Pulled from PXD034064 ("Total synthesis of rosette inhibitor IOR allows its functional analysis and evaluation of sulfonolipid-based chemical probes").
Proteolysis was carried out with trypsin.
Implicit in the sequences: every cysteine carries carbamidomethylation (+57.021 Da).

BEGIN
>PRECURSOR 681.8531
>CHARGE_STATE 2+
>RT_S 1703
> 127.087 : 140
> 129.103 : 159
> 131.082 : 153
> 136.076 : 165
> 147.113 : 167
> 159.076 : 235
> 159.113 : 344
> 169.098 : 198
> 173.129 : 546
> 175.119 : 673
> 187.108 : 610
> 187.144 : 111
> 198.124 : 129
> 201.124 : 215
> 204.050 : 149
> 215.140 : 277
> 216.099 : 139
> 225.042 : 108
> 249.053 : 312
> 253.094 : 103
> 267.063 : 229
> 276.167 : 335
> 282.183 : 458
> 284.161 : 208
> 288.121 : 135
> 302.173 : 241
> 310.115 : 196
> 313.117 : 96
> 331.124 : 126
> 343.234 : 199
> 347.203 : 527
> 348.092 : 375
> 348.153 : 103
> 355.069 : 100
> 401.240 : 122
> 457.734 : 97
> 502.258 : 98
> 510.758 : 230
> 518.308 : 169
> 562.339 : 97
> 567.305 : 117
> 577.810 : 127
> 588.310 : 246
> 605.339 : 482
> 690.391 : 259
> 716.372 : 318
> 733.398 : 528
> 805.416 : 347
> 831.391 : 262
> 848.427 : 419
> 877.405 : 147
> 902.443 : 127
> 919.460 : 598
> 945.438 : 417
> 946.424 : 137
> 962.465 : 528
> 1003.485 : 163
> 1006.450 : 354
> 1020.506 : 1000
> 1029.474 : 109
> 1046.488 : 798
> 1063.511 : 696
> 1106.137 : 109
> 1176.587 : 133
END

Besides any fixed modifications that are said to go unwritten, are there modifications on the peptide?
Yes, as follows: carbamylation on K9.

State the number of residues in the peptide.
12 amino acid residues.

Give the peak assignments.
159.113  a2
169.098  b2-H2O
173.129  int SI-CO
175.119  y1
187.108  b2
187.144  int IT-CO
201.124  int SI
215.140  int IT
216.099  int TN
276.167  y2
282.183  b3-H2O
284.161  int SIT-H2O
302.173  int SIT
313.117  int TND-H2O
331.124  int TND
347.203  y3
401.240  b4
518.308  y4
588.310  y5-NH3
605.339  y5
716.372  y6-NH3
733.398  y6
831.391  y7-NH3
848.427  y7
945.438  y8-NH3
962.465  y8
1046.488  y9-NH3
1063.511  y9
1176.587  y10

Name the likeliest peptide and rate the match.
VSITNDQSK(+43.01)ATR (high)

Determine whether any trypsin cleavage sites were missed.
None present.

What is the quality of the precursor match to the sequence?
The m/z calculates to 681.8522, so the error is +1.3 ppm.